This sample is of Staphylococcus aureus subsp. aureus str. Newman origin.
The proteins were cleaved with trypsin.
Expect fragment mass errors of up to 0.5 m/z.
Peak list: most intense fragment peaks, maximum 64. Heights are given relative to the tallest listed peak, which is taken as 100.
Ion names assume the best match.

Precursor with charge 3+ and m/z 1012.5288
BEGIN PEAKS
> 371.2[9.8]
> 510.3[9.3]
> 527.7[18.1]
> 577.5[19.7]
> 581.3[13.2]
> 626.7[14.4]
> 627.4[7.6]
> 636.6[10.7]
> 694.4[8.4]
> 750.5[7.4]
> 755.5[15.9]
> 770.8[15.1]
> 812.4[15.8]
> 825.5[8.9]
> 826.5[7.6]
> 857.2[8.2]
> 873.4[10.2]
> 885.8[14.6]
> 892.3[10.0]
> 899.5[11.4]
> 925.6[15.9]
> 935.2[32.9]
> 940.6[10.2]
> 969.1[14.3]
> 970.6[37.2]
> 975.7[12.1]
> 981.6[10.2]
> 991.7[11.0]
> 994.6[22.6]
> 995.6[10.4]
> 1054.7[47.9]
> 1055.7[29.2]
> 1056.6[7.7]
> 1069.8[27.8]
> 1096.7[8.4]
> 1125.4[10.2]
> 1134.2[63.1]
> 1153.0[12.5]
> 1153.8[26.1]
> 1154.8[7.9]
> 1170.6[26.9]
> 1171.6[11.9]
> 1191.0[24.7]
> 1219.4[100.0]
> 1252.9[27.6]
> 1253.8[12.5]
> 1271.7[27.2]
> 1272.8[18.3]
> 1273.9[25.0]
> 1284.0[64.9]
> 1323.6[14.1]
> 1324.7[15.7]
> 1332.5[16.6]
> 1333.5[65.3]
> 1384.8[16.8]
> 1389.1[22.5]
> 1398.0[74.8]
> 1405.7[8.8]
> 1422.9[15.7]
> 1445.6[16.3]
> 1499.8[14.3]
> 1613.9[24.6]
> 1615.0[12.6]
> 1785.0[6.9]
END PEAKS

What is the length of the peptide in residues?
Residues: 27.

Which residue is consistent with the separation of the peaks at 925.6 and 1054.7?
The interval measures 129.1 and matches glutamate (E), residue mass 129.0.

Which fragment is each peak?
y8 at 940.6 | y9 +D at 1055.7 | y10 +D at 1170.6 | y11 +T at 1271.7 | y11^2+ at 636.6 | y12 +L at 1384.8 | y13 +D at 1499.8 | y13^2+ at 750.5 | y14 +N at 1613.9 | y15^2+ +V at 857.2 | b6 at 755.5 | b8 +GL at 925.6 | b9 +E at 1054.7 | b10 +V at 1153.8 | b10^2+ at 577.5 | b11 +V at 1252.9 | b13 +AV at 1422.9 | b24^2+ at 1332.5 | b25^2+ +L at 1389.1 | b26^2+ +L at 1445.6 | b22-H2O^2+ at 1219.4 | y4 or b4-NH3 at 510.3 | y9 isotope at 1056.6 | b10 isotope at 1154.8 | y10 isotope at 1171.6 | b11 isotope at 1253.8 | y11 isotope at 1272.8 | y14 isotope at 1615.0

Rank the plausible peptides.
RIQEVEGLEVVAVNDLTDDDMLAHLLK
Confidence: 99%

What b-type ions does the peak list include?
b6, b8, b9, b10, b11, b13, b24, b25 and b26.

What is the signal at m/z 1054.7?
The peak at m/z 1054.7 belongs to b9, i.e. the first 9 residues (RIQEVEGLE), charge 1+.

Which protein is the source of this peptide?
Glyceraldehyde-3-phosphate dehydrogenase (gapA, P0A038), residues 20 to 46 (other genes whose proteins hold it: 6).

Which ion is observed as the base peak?
At m/z 1219.4: b22-H2O^2+, corresponding to the first 22 residues (RIQEVEGLEVVAVNDLTDDDML), charge 2+ after loss of water.